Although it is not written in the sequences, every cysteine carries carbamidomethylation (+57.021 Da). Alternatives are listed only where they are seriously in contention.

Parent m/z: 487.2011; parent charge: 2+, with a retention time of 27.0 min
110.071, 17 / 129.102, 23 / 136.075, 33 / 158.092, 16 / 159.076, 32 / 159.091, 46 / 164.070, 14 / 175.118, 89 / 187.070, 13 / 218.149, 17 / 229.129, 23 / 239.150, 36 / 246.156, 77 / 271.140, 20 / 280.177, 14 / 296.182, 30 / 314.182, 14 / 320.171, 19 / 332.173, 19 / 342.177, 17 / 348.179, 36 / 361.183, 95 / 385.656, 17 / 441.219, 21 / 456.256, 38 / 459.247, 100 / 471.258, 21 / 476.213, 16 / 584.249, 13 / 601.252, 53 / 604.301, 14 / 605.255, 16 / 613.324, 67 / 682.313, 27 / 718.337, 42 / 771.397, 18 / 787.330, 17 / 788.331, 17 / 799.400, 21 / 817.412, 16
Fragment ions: y_1 +R = 175.118, y_3 +HE = 441.219, y_4 +C = 601.252, y_5 +W = 787.330, b_2 +DA = 187.070, y_1-17 = 158.092, y_5-17^2 = 385.656, a_2 = 159.076, Imm-H = 110.071, Imm-W = 159.091, y_5 M+1 = 788.331
Rank 1: DAWCHER - confident, 98%
Modified residues: only the fixed ones; Formula: C40H56N14O13S; Mass error: +0.5 ppm; Share of listed intensity explained: 27%; Bonds covered: 4 of 6; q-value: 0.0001; Precursor neutral mass: 972.388 Da; Order not fixed by the main ion series: D1-A2, H5-E6

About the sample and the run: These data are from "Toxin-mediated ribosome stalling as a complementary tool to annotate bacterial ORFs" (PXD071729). Species: Mycobacterium tuberculosis H37Rv. For digestion, trypsin was used. Spectra were acquired on Orbitrap Eclipse.